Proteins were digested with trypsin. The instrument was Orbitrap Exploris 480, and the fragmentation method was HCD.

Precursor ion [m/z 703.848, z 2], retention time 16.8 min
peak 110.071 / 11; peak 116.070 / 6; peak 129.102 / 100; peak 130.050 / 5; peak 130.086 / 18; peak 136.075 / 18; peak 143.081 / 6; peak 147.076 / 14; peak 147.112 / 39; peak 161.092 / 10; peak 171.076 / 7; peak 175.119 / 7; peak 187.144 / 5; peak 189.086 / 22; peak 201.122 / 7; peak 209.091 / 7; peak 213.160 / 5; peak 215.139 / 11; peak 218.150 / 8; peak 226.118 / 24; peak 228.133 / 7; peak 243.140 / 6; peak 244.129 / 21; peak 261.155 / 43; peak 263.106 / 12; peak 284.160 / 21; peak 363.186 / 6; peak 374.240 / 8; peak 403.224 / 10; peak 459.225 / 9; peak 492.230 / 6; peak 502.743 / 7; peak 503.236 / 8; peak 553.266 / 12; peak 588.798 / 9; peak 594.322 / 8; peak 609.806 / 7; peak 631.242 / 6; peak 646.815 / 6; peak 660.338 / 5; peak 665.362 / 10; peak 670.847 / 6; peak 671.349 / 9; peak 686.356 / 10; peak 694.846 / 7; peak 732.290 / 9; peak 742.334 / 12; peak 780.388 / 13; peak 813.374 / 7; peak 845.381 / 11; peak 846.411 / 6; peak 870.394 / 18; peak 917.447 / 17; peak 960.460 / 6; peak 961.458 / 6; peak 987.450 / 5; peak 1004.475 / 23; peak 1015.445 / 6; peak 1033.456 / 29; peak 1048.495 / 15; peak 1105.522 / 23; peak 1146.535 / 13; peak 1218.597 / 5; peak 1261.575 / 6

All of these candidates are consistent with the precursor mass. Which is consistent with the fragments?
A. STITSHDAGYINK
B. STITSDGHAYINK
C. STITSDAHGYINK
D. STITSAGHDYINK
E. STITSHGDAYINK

A (STITSHDAGYINK). Count the b and y ions that match: 21 for A, 17 for B, 19 for C, 18 for D and 18 for E.

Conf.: high, 99%
What each peak is:
y1-H2O 129.102
y2 261.155
y1 147.112
b10 1033.456
y10 1105.522
y9 1004.475
b2 189.086
b3-H2O 284.160
y2-NH3 244.129
b9 870.394
y1-NH3 130.086
imm Y 136.075
y8 917.447
y7 780.388
b11 1146.535
y10++ 553.266
b7 742.334
imm H 110.071
internal-TI 215.139
a2 161.092
y6 665.362
y8++ 459.225
y3 374.240
y5 594.322
y11++ 609.806
b8 813.374
internal-IN 228.133
precursor-H2O++ 694.846
b2-H2O 171.076
y9++ 502.743
b10-H2O 1015.445
y9-NH3 987.450
y11 1218.597
internal-TI-CO 187.144
y12++ 660.338